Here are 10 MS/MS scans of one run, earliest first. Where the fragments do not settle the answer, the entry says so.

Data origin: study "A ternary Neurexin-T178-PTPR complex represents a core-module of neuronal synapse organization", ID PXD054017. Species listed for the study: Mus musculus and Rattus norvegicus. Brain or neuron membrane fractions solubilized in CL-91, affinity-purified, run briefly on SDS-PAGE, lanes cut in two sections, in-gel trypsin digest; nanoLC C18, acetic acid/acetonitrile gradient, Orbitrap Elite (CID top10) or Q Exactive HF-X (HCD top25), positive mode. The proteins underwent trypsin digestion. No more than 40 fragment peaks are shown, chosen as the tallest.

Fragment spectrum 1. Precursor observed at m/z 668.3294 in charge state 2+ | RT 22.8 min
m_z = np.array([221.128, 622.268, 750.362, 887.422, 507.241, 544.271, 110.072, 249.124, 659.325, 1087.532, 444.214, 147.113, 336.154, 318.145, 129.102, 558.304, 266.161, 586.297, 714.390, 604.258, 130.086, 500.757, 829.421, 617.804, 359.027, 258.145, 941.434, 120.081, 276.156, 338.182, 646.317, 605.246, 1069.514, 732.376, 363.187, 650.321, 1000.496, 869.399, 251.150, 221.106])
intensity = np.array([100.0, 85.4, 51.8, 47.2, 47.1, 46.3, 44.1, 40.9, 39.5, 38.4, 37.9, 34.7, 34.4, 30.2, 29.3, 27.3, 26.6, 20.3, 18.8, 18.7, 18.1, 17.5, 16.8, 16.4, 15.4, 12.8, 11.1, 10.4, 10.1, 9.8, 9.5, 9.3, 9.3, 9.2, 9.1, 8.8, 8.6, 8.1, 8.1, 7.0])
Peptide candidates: {"TFSLHKN[Deamidated]GSSEK": "99%"}
Ion assignments: 110.07 is immonium H, 120.08 is immonium F, 129.10 is y1-H2O, 130.09 is y1-NH3, 147.11 is y1, 221.13 is a2, 249.12 is b2, 251.15 is internal LH, 258.15 is y2-H2O, 266.16 is internal HK, 276.16 is y2, 318.15 is b3-H2O, 336.15 is b3, 338.18 is internal SLH, 363.19 is y3, 444.21 is y8^2, 500.76 is y9^2, 507.24 is y5, 544.27 is y10^2, 558.30 is a5, 586.30 is b5, 604.26 is y6-H2O, 605.25 is y6-NH3, 617.80 is y11^2, 622.27 is y6, 659.33 is precursor-H2O^2, 714.39 is b6, 750.36 is y7, 829.42 is b7, 887.42 is y8, 1000.50 is y9, 1069.51 is y10-H2O, 1087.53 is y10

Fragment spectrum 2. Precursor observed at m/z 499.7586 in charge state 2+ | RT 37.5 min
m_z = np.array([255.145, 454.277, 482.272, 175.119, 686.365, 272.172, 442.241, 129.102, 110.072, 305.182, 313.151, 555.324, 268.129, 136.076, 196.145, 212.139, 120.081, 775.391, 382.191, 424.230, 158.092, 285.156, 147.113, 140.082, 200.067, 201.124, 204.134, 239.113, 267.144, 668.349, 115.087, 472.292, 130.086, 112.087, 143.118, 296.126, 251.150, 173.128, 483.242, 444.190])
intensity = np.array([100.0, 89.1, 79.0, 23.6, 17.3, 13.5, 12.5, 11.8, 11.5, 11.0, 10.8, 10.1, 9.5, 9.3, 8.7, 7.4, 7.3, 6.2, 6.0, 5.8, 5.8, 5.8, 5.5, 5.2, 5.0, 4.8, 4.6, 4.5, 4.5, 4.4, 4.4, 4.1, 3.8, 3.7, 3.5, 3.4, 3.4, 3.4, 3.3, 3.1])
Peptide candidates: {"[Formyl]-NGLMLHTGK": "85%"}
Ion assignments: 110.07 is immonium H, 129.10 is y1-H2O, 130.09 is y1-NH3, 147.11 is y1, 200.07 is b2, 204.13 is y2, 285.16 is a3, 296.13 is b3-NH3, 305.18 is y3, 313.15 is b3, 382.19 is internal MLH, 424.23 is y4-H2O, 442.24 is y4, 444.19 is b4, 483.24 is internal MLHT, 555.32 is y5, 668.35 is y6-H2O, 686.37 is y6

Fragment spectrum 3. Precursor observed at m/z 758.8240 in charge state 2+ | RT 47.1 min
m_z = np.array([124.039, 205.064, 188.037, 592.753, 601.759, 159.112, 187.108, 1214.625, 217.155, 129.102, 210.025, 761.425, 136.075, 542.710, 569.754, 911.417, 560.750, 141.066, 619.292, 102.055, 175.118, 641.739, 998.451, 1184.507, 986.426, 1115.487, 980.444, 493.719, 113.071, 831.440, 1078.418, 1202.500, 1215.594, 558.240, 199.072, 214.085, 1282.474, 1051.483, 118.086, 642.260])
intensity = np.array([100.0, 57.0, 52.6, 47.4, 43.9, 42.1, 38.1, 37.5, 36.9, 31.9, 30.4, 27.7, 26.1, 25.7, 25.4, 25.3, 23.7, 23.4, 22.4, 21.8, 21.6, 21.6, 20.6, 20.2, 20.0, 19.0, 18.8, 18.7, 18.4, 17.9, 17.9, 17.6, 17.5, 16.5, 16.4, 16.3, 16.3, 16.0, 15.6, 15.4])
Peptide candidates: {"GM[Oxidation]GGS[Phospho]AERLEESVV": "70%"}
Ion assignments: 102.06 is immonium E, 118.09 is y1, 141.07 is b2-CH4SO, 205.06 is b2, 217.16 is y2, 493.72 is b10-H3PO4^2, 542.71 is b10^2, 558.24 is b11-H3PO4^2, 601.76 is b12-H3PO4^2, 641.74 is b12-H2O^2, 986.43 is b10-H3PO4, 1115.49 is b11-H3PO4, 1202.50 is b12-H3PO4, 1214.63 is y12-H3PO4, 1282.47 is b12-H2O

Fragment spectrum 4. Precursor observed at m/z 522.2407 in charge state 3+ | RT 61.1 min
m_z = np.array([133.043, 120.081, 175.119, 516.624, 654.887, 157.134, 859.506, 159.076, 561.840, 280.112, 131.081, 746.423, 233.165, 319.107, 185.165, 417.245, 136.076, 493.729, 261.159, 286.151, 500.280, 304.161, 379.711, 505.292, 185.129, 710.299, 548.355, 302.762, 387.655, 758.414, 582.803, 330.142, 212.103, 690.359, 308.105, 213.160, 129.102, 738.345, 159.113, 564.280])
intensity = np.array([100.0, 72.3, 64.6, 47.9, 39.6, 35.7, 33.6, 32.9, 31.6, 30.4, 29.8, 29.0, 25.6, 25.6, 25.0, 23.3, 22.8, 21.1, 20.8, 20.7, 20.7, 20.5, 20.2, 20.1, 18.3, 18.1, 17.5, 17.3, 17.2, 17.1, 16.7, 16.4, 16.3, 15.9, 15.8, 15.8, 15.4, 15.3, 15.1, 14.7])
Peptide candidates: {"TGC[Carbamidomethyl]FIVIDAM[Oxidation]LER with an aluminium ion in place of three protons (+23.958 Da) (unlocalised)": "90%"}
Ion assignments: 120.08 is immonium F, 131.08 is a2, 133.04 is immonium C(cam), 159.08 is b2, 175.12 is y1, 286.15 is y2-H2O, 304.16 is y2, 319.11 is b3, 387.66 is y6^2, 417.25 is y3, 493.73 is y8^2, 500.28 is y4-CH4SO, 564.28 is y4, 710.30 is y6-CH4SO

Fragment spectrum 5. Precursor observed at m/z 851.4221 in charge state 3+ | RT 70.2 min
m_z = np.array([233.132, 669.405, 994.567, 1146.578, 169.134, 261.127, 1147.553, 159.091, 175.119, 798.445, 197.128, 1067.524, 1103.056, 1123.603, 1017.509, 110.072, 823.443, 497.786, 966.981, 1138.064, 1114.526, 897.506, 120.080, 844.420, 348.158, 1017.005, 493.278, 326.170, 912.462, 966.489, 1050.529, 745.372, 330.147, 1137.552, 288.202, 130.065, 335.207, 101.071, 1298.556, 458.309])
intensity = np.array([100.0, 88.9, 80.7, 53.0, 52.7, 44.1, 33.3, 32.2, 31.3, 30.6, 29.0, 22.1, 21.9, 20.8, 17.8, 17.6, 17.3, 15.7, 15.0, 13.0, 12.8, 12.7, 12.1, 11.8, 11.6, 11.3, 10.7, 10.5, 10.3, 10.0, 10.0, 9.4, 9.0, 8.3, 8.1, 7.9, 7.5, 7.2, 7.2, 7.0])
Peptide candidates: {"M[Oxidation]LSATTMIVQWEEPVEPNGLIR and a sodium ion in place of a proton (+21.982 Da), position not fixed by the fragments": "90%"}
Ion assignments: 101.07 is immonium Q, 159.09 is immonium W, 175.12 is y1, 197.13 is b2-CH4SO, 233.13 is a2, 261.13 is b2, 288.20 is y2, 326.17 is internal EPV, 330.15 is b3-H2O, 335.21 is y6^2, 348.16 is b3, 458.31 is y4, 497.79 is y9^2, 669.41 is y6, 798.45 is y7, 844.42 is y14^2, 897.51 is y8, 966.49 is y16^2, 994.57 is y9, 1017.01 is y17^2, 1017.51 is y17^2 13C, 1067.52 is y18^2, 1103.06 is y19^2, 1123.60 is y10, 1137.55 is y20-H2O^2, 1138.06 is y20-NH3^2, 1146.58 is y20^2

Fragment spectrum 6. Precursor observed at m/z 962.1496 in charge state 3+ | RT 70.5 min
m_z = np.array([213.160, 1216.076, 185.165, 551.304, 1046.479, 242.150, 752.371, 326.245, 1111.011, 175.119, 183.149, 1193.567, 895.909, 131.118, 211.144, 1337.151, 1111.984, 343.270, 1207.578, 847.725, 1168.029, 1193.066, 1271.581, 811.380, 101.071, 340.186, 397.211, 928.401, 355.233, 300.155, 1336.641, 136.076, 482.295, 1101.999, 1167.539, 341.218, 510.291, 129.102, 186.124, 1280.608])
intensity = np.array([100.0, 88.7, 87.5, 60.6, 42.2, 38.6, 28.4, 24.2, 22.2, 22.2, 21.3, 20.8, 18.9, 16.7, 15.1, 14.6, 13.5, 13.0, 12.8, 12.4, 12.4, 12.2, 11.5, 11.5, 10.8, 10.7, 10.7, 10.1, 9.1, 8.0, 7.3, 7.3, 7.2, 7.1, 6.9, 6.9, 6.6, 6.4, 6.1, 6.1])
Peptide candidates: {"VILQPLEGIMGS[Formyl]DYINANYVDGYRR": "40%"}
Ion assignments: 101.07 is immonium Q, 136.08 is immonium Y, 175.12 is y1, 183.15 is internal PL-CO, 185.17 is a2, 211.14 is internal PL, 213.16 is b2, 242.15 is internal LQ, 300.16 is internal LEG, 326.25 is b3, 340.19 is internal PLE, 355.23 is internal ILQ, 397.21 is internal PLEG, 510.29 is internal PLEGI, 551.30 is y4, 752.37 is y12^2, 895.91 is y15^2, 1046.48 is y18^2, 1102.00 is y19-H2O^2, 1111.01 is y19^2, 1167.54 is y20^2, 1216.08 is y21^2, 1271.58 is y22-NH3^2, 1336.64 is y23^2, 1337.15 is y23^2 13C

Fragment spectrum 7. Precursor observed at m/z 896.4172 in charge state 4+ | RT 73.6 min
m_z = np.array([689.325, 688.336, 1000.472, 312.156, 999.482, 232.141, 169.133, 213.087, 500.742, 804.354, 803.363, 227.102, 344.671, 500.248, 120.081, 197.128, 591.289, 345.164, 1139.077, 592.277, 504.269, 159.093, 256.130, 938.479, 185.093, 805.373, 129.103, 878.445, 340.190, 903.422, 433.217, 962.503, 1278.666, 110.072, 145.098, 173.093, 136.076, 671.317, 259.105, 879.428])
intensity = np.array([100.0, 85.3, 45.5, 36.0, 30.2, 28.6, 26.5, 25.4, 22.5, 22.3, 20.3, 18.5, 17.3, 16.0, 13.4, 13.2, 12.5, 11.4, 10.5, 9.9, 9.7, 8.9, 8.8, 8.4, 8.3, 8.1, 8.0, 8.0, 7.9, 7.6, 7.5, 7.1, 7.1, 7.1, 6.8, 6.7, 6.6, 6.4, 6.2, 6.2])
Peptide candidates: {"TATM[Oxidation]LC[Carbamidomethyl]AASGNPDPEITWFKDFLPVDPSASN[Deamidated]GR": "55%"}
Ion assignments: 120.08 is immonium F, 145.10 is a2, 159.09 is immonium W, 169.13 is internal PV-CO, 173.09 is b2, 185.09 is internal PS, 197.13 is internal PV, 213.09 is internal PD, 227.10 is internal PE, 232.14 is y2, 256.13 is b3-H2O, 259.11 is internal SGN, 312.16 is internal PVD, 340.19 is internal PEI, 345.16 is y7^2, 433.22 is internal ATM[Oxidation]L, 500.74 is y10^2, 592.28 is y6, 671.32 is y7-H2O, 688.34 is y13^2, 689.33 is y7, 804.35 is y8, 903.42 is y9, 1000.47 is y10, 1139.08 is y20^2

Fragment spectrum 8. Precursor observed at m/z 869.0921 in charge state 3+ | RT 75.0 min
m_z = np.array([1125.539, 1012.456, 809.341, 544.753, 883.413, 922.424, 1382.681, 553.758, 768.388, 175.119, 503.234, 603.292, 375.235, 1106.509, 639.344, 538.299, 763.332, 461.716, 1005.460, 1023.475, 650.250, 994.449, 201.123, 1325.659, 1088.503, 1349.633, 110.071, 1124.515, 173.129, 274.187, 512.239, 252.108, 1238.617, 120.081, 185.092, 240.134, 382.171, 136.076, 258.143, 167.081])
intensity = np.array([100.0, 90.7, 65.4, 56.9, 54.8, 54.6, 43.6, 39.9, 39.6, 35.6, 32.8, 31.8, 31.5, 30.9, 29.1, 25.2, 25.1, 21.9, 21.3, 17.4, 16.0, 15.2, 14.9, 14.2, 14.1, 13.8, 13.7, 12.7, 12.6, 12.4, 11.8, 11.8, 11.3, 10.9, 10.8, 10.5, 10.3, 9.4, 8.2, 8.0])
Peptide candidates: {"HNVDDS[Formyl]LLTTVGSLLEDETYTVR": "55%", "[Formyl]-HNVDDSLLTTVGSLLEDETYTVR": "20%"}
The fragments leave the site open.
Ion assignments under the best match: 110.07 is immonium H, 136.08 is immonium Y, 173.13 is internal TV-CO, 175.12 is y1, 201.12 is internal TV, 240.13 is internal TVG-H2O, 252.11 is b2, 258.14 is internal TVG, 274.19 is y2, 375.24 is y3, 461.72 is b8^2, 503.23 is b9-H2O^2, 512.24 is b9^2, 538.30 is y4, 553.76 is b10-H2O^2, 603.29 is b11-H2O^2, 639.34 is y5, 768.39 is y6, 809.34 is b7, 883.41 is y7, 922.42 is b8, 994.45 is y8-H2O, 1005.46 is b9-H2O, 1012.46 is y8, 1023.48 is b9, 1106.51 is b10-H2O, 1124.52 is b10, 1125.54 is y9, 1238.62 is y10, 1325.66 is y11, 1349.63 is b13-H2O, 1382.68 is y12

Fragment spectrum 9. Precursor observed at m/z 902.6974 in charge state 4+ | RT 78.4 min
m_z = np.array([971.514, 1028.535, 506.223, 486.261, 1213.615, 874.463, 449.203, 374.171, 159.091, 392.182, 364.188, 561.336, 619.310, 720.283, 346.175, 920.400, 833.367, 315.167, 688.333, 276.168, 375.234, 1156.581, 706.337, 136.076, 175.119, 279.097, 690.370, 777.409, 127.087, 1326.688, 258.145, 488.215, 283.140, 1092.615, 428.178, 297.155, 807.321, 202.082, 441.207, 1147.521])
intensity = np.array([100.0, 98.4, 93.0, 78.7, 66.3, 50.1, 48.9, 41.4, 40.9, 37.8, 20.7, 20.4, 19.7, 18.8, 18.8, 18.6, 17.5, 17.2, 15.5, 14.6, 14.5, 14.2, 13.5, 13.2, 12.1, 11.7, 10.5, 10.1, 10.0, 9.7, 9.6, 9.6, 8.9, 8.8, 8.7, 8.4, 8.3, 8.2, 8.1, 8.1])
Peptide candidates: {"[Formyl]-YSIGGLSPNSEYEIWVSAVNSIGQGPPSESVVTR": "90%"}
Ion assignments: 136.08 is immonium Y, 159.09 is immonium W, 175.12 is y1, 202.08 is internal NS, 258.15 is internal SIG, 276.17 is y2, 279.10 is b2, 283.14 is internal QGP, 297.16 is internal NSI-H2O, 315.17 is internal NSI, 364.19 is a3, 374.17 is b3-H2O, 375.23 is y3, 392.18 is b3, 428.18 is internal PNSE, 449.20 is b4, 486.26 is y9^2, 488.22 is b5-H2O, 506.22 is b5, 561.34 is y5, 619.31 is b6, 688.33 is b7-H2O, 706.34 is b7, 720.28 is internal PNSEYE, 777.41 is y7, 874.46 is y8, 971.51 is y9, 1028.54 is y10, 1213.62 is y12, 1326.69 is y13

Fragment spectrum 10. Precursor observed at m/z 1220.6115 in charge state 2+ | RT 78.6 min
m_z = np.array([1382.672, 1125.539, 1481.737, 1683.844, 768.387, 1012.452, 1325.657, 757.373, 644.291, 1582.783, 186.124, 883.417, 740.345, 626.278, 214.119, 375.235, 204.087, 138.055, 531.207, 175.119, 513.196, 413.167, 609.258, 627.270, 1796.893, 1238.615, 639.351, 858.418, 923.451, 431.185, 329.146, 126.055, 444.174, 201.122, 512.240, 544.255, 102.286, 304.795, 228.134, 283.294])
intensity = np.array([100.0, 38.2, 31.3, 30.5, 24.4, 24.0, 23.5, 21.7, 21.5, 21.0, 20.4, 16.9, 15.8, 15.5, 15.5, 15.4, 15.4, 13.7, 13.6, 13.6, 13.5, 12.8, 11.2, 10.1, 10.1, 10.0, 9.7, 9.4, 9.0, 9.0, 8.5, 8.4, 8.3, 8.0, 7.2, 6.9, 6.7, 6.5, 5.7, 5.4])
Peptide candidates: {"NVDDSLLTTVGSLLEDETYTVR": "99%"}
Ion assignments: 175.12 is y1, 186.12 is a2, 201.12 is internal SL, 214.12 is b2, 329.15 is b3, 375.24 is y3, 444.17 is b4, 513.20 is b5-H2O, 531.21 is b5, 626.28 is b6-H2O, 627.27 is b6-NH3, 639.35 is y5, 644.29 is b6, 740.35 is b7-NH3, 757.37 is b7, 768.39 is y6, 858.42 is b8, 883.42 is y7, 1012.45 is y8, 1125.54 is y9, 1238.62 is y10, 1325.66 is y11, 1382.67 is y12, 1481.74 is y13, 1582.78 is y14, 1683.84 is y15